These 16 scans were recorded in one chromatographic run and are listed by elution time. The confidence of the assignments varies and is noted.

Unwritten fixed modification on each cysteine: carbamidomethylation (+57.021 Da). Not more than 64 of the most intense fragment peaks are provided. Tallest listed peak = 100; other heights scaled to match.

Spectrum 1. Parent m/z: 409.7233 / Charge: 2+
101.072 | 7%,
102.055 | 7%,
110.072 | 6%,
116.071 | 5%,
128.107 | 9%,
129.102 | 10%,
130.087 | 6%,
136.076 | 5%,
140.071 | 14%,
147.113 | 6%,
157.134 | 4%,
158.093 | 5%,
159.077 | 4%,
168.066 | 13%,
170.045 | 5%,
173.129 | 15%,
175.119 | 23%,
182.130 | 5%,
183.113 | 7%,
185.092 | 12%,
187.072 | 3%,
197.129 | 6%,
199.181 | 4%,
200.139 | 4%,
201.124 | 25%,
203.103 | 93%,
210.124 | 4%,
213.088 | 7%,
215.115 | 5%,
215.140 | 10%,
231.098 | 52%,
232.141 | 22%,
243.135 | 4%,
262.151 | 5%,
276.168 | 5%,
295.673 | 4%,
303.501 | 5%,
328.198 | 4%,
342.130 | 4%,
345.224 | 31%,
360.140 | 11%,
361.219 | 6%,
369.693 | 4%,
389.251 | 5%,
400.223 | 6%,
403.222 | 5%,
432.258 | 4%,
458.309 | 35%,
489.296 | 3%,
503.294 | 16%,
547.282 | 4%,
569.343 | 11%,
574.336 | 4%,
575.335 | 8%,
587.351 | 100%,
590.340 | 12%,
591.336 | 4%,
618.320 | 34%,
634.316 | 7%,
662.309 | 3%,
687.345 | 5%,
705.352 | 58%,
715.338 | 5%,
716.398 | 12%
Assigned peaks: y1 +R 175.12, y2 +G 232.14, y3 +I 345.22, y4 +I 458.31, y5 +E 587.35, y6 +E 716.40, b2 +TE 231.10, b3 +E 360.14, y1-NH3 158.09, y2-NH3 215.12, y3-NH3 328.20, y5-H2O 569.34, b2-H2O 213.09, b3-H2O 342.13, a2 203.10, p-H2O^2 400.22, EI-CO internal 215.14, EI internal 243.14, imm. E 102.06
Possible sequences:
* TEEIIGR as its M+1 isotope 0.90
Explained intensity: 53%; Order not fixed by the main ion series: none

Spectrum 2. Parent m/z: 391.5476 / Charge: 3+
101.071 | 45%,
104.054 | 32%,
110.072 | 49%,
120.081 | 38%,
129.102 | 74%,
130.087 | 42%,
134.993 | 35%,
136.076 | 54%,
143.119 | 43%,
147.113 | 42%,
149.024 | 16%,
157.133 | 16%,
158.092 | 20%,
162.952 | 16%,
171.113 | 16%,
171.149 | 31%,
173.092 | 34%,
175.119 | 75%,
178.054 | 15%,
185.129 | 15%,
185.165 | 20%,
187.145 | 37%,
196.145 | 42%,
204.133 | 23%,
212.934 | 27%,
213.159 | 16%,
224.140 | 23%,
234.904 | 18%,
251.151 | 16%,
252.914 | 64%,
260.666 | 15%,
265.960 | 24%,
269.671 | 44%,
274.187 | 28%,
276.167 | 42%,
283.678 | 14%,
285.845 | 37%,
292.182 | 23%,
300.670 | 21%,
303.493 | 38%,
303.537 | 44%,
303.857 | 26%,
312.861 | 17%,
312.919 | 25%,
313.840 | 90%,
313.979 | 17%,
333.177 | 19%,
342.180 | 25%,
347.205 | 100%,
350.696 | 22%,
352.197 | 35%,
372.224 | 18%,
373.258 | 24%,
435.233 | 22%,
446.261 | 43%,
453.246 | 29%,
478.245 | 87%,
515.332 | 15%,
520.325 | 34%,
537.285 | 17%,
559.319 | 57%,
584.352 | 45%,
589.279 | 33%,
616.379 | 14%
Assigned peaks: y1 +R 175.12, y2 +T 276.17, y3 +A 347.21, y4 +M 478.25, b3 +TIH 352.20, b4 +T 453.25, y1-NH3 158.09, y5-NH3 589.28, b4-H2O 435.23, a2 187.15, imm. Q 101.07, imm. M 104.05, imm. H 110.07
Possible sequences:
* TIHTLQMATR as its M+1 isotope 0.99
Explained intensity: 28%; Order not fixed by the main ion series: T1-H3, L5-Q6

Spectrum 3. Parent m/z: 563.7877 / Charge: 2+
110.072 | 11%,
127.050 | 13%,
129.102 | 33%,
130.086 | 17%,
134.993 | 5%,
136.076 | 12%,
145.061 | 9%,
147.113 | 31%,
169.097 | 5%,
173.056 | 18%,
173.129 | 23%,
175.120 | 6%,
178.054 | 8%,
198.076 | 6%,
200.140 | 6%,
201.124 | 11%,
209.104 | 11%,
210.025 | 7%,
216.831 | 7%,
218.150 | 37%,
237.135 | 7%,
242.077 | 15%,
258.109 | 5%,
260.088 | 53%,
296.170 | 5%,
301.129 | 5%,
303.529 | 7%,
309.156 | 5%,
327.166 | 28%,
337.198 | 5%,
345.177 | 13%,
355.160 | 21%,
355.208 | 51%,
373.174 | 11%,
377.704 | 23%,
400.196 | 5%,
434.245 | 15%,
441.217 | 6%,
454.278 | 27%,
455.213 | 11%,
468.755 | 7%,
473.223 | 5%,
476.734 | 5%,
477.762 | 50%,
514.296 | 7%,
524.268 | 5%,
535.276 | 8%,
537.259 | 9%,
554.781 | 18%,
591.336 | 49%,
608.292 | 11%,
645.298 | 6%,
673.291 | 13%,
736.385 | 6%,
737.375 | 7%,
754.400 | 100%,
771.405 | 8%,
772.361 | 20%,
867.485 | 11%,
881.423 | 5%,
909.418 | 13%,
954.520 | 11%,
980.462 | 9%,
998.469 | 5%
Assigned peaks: y1 +K 147.11, y2 +A 218.15, y3 +H 355.21, y4 +V 454.28, y5 +H 591.34, y5^2 296.17, y6 +Y 754.40, y6^2 377.70, y7 +I 867.49, y7^2 434.25, y8 +S 954.52, y8^2 477.76, y9^2 +D 535.28, b2 +GD 173.06, b3 +S 260.09, b4 +I 373.17, b6 +YH 673.29, b7 +V 772.36, b8 +H 909.42, b8^2 455.21, b9 +A 980.46, y1-H2O 129.10, y1-NH3 130.09, y2-H2O 200.14, y2-NH3 201.12, y3-H2O 337.20, y6-NH3 737.38, y8-H2O^2 468.76, b3-H2O 242.08, b4-H2O 355.16, a2 145.06, a4 345.18, a6 645.30, a8 881.42, p-H2O^2 554.78, HA internal 209.10, HV internal 237.14, YH internal 301.13, YHV internal 400.20, YHVH internal 537.26, imm. H 110.07, imm. Y 136.08
Possible sequences:
* GDSIYHVHAK 0.99
Mass error: +3.7 ppm; Explained intensity: 81%; Order not fixed by the main ion series: none

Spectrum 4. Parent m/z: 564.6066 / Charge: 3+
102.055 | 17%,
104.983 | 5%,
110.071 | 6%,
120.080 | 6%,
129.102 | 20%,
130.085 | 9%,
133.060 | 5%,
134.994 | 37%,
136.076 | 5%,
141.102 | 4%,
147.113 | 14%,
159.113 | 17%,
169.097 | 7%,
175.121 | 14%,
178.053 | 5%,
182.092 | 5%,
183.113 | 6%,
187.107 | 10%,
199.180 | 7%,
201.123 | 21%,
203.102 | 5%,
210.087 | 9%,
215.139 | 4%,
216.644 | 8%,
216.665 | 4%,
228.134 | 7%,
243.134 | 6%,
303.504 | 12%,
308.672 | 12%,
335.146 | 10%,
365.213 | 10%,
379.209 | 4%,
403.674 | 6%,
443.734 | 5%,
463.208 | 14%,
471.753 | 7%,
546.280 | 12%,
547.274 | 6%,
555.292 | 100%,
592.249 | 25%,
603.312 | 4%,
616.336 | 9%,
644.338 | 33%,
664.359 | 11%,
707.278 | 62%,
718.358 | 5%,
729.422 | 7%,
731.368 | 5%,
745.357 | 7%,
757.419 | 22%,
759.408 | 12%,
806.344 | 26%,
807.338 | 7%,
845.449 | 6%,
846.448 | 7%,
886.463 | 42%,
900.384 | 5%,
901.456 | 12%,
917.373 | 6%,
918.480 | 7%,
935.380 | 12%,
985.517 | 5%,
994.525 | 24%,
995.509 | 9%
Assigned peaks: none
Possible sequences: no reliable match

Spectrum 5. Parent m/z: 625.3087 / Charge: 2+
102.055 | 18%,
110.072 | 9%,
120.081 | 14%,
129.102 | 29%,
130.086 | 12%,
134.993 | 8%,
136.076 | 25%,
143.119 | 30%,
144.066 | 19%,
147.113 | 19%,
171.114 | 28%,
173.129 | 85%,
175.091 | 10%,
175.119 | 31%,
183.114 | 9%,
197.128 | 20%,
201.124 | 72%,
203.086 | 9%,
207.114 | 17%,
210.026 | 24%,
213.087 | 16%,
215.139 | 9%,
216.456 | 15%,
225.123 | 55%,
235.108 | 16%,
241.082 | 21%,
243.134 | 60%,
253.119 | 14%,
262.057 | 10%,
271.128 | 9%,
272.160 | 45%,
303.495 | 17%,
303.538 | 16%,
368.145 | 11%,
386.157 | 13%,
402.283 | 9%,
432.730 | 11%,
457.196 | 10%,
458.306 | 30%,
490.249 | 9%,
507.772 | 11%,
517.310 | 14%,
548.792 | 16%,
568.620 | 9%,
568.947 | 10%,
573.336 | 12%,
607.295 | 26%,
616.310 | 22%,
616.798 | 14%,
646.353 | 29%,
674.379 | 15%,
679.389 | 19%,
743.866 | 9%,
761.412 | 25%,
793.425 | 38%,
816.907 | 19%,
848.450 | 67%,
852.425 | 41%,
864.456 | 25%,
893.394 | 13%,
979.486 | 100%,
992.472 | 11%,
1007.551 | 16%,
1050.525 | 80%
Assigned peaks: y1 +R 175.12, y3 +VK 402.28, y4 +D 517.31, y5 +E 646.35, y6 +F 793.43, y7 +A 864.46, y7^2 432.73, y8 +D 979.49, y8^2 490.25, b2 +(+42.01)-EV 271.13, b3 +D 386.16, b4 +A 457.20, b2-H2O 253.12, b3-H2O 368.15, a1 144.07, a2 243.13, p-H2O^2 616.31, p-NH3^2 616.80, imm. E 102.06, imm. F 120.08
Possible sequences:
* (+42.01)-EVDAFEDVKR 0.45
* something else 0.55

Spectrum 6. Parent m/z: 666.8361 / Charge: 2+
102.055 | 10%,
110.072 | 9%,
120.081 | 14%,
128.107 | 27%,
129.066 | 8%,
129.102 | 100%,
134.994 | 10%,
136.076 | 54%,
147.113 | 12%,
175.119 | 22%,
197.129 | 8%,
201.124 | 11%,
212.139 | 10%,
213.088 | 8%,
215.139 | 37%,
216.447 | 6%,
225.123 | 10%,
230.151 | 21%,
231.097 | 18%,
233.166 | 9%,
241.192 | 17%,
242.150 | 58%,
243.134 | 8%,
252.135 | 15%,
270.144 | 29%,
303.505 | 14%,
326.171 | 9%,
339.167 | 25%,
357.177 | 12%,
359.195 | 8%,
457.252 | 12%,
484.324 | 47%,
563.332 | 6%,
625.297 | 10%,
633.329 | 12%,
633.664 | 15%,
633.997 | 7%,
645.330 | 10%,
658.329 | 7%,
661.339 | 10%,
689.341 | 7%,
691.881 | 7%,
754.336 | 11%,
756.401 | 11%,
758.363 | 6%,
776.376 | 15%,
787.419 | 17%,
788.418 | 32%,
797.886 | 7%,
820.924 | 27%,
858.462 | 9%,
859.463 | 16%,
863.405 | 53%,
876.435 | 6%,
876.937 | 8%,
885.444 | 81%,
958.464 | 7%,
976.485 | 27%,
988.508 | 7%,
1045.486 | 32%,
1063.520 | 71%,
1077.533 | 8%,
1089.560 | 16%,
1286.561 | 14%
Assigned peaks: y1 +R 175.12, y5 457.25, y7 +TM 689.34, y8 +S 776.38, y9 +S 863.41, y10 +I 976.49, y11 +S 1063.52, b2 +(+42.01)-NI 270.14, b3 +S 357.18, y8-H2O 758.36, b2-H2O 252.14, b3-H2O 339.17, a1 129.07, a2 242.15
Possible sequences:
* (+42.01)-NISISSTMGPGAR 0.65
* something else 0.35

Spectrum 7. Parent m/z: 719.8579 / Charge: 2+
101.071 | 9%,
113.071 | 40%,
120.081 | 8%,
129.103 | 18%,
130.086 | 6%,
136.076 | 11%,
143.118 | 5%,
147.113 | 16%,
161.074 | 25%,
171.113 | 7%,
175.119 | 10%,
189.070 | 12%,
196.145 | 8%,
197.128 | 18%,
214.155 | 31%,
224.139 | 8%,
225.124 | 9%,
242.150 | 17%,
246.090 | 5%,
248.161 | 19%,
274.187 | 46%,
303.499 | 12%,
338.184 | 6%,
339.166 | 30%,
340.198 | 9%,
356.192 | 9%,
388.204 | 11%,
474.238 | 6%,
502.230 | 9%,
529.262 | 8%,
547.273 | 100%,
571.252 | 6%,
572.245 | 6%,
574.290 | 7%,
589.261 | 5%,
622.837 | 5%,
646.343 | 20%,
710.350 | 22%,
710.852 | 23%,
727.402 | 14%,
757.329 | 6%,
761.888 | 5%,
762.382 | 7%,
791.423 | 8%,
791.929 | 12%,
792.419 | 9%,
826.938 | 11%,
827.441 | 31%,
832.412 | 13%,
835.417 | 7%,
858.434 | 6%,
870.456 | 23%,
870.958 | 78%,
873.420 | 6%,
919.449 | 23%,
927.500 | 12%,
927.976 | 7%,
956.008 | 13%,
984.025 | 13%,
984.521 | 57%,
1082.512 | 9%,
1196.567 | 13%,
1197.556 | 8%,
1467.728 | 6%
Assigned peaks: y1 +K 147.11, y2 +T 248.16, y5 +PSD 547.27, y6 +V 646.34, y7 +W 832.41, y8 +S 919.45, y9 +Y 1082.51, y10 +N 1196.57, b2 +QI 242.15, b3 +N 356.19, y1-H2O 129.10, y1-NH3 130.09, y5-H2O 529.26, b2-H2O 224.14, b2-NH3 225.12, b3-H2O 338.18, b3-NH3 339.17, b4-NH3 502.23, b5-NH3 589.26, b7-H2O 873.42, a1 101.07, a2 214.16, p-H2O^2 710.35, p-NH3^2 710.85, VP internal 197.13, imm. Y 136.08
Possible sequences:
* QINYSWVPSDTK as its M+1 isotope 0.99
Explained intensity: 45%; Order not fixed by the main ion series: Q1-I2, P8-D10

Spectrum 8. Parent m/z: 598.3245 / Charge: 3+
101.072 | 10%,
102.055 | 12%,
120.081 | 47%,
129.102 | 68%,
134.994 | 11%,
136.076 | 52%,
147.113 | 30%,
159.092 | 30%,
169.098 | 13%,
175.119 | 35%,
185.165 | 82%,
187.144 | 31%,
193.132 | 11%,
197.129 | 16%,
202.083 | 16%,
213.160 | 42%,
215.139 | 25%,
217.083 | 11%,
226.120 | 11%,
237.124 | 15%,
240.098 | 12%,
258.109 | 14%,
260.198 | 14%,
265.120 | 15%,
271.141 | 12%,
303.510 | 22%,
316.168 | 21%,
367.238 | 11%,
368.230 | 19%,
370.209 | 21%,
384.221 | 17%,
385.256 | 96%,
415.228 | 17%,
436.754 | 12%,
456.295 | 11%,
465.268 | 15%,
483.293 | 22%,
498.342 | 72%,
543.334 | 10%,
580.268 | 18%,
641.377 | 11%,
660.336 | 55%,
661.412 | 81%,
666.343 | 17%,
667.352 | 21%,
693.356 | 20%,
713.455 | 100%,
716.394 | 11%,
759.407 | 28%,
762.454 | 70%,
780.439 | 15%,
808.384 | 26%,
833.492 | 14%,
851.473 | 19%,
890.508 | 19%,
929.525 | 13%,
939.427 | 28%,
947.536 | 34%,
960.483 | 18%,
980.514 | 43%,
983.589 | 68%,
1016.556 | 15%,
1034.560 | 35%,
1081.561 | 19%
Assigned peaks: none
Possible sequences: unassigned

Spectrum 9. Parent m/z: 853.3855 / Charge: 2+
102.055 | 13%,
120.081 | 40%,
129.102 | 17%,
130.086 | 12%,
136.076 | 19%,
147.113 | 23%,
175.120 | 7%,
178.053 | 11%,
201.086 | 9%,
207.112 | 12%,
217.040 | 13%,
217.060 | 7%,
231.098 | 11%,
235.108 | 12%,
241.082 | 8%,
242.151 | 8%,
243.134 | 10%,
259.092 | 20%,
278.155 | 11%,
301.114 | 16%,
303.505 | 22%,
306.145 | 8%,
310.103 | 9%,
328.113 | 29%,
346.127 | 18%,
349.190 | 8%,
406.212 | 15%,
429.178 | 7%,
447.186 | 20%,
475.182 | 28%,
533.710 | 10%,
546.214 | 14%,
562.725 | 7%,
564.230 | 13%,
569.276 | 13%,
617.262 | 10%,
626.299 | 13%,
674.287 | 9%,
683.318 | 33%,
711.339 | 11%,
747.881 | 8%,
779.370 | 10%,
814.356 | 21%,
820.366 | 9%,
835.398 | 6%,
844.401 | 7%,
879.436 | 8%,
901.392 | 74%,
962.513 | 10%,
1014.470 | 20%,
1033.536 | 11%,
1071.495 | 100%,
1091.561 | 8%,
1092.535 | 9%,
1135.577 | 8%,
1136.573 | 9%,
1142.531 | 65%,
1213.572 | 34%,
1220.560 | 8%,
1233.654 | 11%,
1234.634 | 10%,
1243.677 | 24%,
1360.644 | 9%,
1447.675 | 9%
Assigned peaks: y1 +K 147.11, y2 +M 278.16, y3 +A 349.19, y4 +G 406.21, y5 +Y 569.28, y6 +G 626.30, y7 +G 683.32, y8 +M 814.36, y9 +S 901.39, y10 +L 1014.47, y11 +G 1071.50, y12 +A 1142.53, y13 +A 1213.57, y14 +F 1360.64, y15 +S 1447.68, b2 +ED(+14.02) 259.09, b3 +S 346.13, b5 +FA 564.23, y1-H2O 129.10, y1-NH3 130.09, b2-H2O 241.08, b3-H2O 328.11, b4-H2O 475.18, b5-H2O 546.21, b6-H2O 617.26, a1 102.06, a2 231.10, SF-CO internal 207.11, SF internal 235.11, AGL internal 242.15, SFA internal 306.15, imm. F 120.08, imm. Y 136.08
Possible sequences:
* ED(+14.02)SFAAGLSMGGYGAMK 0.55
* E(+14.02)DSFAAGLSMGGYGAMK 0.30

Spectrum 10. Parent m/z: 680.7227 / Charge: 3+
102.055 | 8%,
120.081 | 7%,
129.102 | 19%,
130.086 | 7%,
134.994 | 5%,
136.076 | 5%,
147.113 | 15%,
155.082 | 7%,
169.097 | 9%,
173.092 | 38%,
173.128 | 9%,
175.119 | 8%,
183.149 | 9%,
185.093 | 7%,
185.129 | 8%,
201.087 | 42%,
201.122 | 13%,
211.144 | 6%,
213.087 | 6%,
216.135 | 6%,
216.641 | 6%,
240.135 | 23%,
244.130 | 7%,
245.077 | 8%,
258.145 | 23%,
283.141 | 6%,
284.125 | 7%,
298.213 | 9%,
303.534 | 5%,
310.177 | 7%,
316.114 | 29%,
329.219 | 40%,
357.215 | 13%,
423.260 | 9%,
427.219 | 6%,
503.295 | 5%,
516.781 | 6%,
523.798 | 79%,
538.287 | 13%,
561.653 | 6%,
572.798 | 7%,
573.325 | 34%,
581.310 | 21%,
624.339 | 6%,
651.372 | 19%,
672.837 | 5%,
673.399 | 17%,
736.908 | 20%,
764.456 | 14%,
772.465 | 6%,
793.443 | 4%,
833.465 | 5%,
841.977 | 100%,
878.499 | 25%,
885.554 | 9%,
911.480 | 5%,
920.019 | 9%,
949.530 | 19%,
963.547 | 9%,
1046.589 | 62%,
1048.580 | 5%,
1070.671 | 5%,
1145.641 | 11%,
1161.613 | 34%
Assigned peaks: y1 +R 175.12, y4 +LTN 503.30, y6 +GI 673.40, y7 +V 772.47, y8 +L 885.55, y10 +GK 1070.67, y14^2 736.91, y15^2 +I 793.44, y16^2 +P 841.98, y18^2 +GV 920.02, y19^2 +S 963.55, b2 +IS 201.12, b3 +G 258.15, b4 +V 357.22, y16-NH3^2 833.47, b3-H2O 240.14, a2 173.13, a4 329.22, SGV internal 244.13, PITN(+0.98) internal 427.22, imm. E 102.06
Possible sequences:
* ISGVPITN(+0.98)EGGKLVGILTNR as its M+1 isotope 0.90
Explained intensity: 34%; Order not fixed by the main ion series: T7-G10, G11-K12, G15-I16, L17-N19

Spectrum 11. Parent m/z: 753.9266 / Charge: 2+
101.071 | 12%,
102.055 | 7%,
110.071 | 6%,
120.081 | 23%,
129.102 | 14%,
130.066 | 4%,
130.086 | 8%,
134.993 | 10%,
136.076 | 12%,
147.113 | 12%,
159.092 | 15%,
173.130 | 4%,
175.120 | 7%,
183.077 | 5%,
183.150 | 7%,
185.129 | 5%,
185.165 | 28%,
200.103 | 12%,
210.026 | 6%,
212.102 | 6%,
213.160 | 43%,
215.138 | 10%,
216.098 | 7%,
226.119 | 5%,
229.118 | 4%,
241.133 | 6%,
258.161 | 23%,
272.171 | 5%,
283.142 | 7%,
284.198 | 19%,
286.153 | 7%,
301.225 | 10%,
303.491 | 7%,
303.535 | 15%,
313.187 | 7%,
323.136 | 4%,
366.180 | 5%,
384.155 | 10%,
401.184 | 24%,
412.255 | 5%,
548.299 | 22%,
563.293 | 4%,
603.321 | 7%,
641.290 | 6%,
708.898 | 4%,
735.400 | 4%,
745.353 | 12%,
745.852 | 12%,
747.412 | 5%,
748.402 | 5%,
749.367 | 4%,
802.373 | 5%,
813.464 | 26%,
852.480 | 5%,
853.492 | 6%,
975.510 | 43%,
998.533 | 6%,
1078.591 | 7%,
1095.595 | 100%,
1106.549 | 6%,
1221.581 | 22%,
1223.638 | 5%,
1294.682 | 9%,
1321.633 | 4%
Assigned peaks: none
Possible sequences: unidentified

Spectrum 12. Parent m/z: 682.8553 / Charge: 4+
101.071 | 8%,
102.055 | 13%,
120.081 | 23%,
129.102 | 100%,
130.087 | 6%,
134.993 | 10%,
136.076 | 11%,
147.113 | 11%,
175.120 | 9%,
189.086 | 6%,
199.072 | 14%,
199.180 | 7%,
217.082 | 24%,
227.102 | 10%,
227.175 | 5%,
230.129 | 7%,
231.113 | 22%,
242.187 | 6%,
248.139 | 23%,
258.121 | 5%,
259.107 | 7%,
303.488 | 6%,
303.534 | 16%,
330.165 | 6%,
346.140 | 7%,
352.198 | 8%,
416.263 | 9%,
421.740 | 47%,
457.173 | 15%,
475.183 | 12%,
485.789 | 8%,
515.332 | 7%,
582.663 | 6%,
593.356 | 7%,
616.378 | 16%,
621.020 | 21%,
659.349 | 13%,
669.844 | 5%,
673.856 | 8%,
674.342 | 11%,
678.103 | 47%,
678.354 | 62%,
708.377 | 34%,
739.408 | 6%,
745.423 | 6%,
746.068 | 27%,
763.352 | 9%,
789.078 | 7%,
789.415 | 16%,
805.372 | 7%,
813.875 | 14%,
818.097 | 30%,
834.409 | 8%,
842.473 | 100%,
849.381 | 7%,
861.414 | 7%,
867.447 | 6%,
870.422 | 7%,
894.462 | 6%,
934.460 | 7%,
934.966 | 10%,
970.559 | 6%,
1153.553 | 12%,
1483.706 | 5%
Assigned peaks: y1 +R 175.12, y4 +VAA 416.26, y5 +V 515.33, y6 +T 616.38, y7 +E 745.42, y8 +P 842.47, y8^2 421.74, y9 +K 970.56, y9^2 485.79, y15^3 582.66, y16^3 +D 621.02, y17^3 +D 659.35, y18^3 +F 708.38, y19^3 +L 746.07, y20^3 +E 789.08, y21^3 +S 818.10, b2-H2O 258.12, b2-NH3 259.11, b3-NH3 346.14, b4-NH3 475.18, b7-H2O 849.38, b12-H2O^2 763.35, b13-H2O^2 813.88, b14-H2O^2 870.42, b15-H2O^2 934.46, b15-NH3^2 934.97, a1 101.07, a2 248.14, p-H2O^4 678.10, p-NH3^4 678.35, SE-CO internal 189.09, SE-H2O internal 199.07, SE internal 217.08, PE internal 227.10, LK internal 242.19, SEL internal 330.17, imm. E 102.06, imm. F 120.08, imm. Y 136.08, y20^3 M+1 789.42
Possible sequences:
* QFSELFDDRIYETLKPETVVAAR as its M+1 isotope 0.95
Explained intensity: 70%; Order not fixed by the main ion series: Q1-F2, R9-L14, V20-A22

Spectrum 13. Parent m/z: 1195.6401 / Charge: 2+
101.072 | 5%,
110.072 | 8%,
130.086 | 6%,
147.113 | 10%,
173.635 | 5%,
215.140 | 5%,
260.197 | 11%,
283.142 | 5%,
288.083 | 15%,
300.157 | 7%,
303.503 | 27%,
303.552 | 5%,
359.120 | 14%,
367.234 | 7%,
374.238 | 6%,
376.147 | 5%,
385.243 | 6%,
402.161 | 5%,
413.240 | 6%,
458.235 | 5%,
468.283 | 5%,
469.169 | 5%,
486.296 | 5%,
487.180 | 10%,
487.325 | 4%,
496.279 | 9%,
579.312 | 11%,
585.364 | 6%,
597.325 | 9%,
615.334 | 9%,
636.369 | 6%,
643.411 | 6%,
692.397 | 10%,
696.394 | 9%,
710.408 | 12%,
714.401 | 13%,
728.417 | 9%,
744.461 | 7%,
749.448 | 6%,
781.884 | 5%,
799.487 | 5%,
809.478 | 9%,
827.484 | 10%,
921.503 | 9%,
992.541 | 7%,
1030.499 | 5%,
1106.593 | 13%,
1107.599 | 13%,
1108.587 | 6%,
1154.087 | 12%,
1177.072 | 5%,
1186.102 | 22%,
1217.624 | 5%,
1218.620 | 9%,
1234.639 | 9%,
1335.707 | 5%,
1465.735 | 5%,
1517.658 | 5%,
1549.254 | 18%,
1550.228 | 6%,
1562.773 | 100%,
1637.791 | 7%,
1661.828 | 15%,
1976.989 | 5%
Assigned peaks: y1 +K 147.11, y2 +L 260.20, y4 +GG 374.24, y5 +I 487.33, y7 +GV 643.41, y8 +T 744.46, y14 1465.74, y15 +P 1562.77, y15^2 781.88, y16 +V 1661.83, y19 +TTL 1976.99, b3 +Q(+0.98)LG 300.16, b4 +I 413.24, b6 +TT 615.33, b7 +L 728.42, b8 +V 827.48, y1-NH3 130.09, b5-H2O 496.28, b6-H2O 597.33, b7-H2O 710.41, b8-H2O 809.48, a2 215.14, a4 385.24, a8 799.49, p-H2O^2 1186.10, imm. Q 101.07
Possible sequences:
* Q(+0.98)LGITTLVPEDDYAQTGVIGGLK as its M+1 isotope 0.90
Explained intensity: 49%; Order not fixed by the main ion series: Q1-G3, E10-Q15, G17-V18

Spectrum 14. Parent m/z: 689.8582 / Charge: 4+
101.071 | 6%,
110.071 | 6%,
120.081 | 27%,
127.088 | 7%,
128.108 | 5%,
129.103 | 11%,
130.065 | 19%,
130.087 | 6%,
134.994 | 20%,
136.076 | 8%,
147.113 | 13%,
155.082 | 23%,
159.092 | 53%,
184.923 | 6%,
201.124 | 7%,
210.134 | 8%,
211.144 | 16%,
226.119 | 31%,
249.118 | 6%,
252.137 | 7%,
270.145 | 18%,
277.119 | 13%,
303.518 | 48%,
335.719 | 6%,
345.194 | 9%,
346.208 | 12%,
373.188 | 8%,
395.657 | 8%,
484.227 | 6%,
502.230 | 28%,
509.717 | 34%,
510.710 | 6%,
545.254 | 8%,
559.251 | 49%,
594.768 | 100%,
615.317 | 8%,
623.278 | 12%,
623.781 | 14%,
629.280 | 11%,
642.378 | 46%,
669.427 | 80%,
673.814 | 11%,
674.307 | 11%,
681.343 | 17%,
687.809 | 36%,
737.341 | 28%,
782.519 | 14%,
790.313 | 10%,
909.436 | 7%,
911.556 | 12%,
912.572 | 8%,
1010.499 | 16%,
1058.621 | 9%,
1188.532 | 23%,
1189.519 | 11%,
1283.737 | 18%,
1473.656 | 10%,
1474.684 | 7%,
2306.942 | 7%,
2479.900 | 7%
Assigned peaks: y1 +K 147.11, y3 +AQ 346.21, y6 +PLI 669.43, y7 +I 782.52, y8 +E 911.56, y9 +F 1058.62, y12 +PGA 1283.74, y12^2 642.38, b7 790.31, b7^2 395.66, b9^2 +VE 509.72, b10^2 +V 559.25, b11 +A 1188.53, b11^2 594.77, b12^2 +W 687.81, b13 +V 1473.66, b13^2 737.34, y1-H2O 129.10, y1-NH3 130.09, PG-CO internal 127.09, PG internal 155.08, IP internal 211.14, PGA internal 226.12, FE internal 277.12, PGAF internal 373.19, PGAFE internal 502.23, PGAFEI internal 615.32, imm. Q 101.07, imm. H 110.07, imm. F 120.08, imm. W 159.09
Possible sequences:
* HGAED(+14.02)HEVEVAWVPGAFEIPLIAQK 0.40
* HGAE(+14.02)DHEVEVAWVPGAFEIPLIAQK 0.25
* HGAEDHE(+14.02)VEVAWVPGAFEIPLIAQK 0.25
* something else 0.10

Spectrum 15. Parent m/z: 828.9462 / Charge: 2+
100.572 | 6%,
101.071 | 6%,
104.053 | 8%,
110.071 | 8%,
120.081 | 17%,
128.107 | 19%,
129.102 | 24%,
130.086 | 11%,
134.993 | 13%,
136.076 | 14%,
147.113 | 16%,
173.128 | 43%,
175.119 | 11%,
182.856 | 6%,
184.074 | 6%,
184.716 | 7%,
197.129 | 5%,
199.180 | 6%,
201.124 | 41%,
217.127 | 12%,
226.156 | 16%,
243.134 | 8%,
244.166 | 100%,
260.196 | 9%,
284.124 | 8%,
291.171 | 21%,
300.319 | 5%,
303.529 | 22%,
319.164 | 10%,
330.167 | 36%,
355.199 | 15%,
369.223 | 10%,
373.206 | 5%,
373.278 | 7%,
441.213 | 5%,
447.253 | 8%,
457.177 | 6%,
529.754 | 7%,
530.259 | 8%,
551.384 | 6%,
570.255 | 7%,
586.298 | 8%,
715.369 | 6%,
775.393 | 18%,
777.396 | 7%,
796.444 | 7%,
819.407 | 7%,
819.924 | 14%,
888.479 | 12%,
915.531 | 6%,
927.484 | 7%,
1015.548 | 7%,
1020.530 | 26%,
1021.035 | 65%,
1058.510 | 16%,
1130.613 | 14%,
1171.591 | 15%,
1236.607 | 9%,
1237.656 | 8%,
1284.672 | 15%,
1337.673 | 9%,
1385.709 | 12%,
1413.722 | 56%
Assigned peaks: none
Possible sequences: unidentified

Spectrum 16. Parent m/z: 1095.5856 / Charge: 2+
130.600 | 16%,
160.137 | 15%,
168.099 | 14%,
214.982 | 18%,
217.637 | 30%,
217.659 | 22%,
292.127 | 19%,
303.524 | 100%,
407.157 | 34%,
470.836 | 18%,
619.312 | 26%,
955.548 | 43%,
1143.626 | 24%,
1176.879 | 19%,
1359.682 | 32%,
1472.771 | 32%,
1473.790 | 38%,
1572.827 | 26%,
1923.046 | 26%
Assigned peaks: y8 955.55, y10 +ST 1143.63, y12 +SE 1359.68, y13 +L 1472.77, b2 +TW(+3.99) 292.13, b3 +D 407.16, b5 +IV 619.31
Possible sequences:
* TW(+3.99)DIVVLSESTPNIEELLK 0.40
* something else 0.60

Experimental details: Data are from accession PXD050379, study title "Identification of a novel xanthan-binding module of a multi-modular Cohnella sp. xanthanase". Organism of origin: Cohnella sp. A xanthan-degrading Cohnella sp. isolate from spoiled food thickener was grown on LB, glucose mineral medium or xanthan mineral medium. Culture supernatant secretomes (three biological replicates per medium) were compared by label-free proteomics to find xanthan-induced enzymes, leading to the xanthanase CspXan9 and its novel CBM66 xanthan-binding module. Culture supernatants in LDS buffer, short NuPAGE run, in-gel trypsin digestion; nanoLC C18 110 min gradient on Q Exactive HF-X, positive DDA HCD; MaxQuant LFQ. Recorded for this sample: strain: 56 VKM B-36720; genome: JAZDQE000000000; material: culture supernatant (secretome); extract: in-gel tryptic digest. Peptides were produced with trypsin as the protease. The spectra were recorded with HCD fragmentation.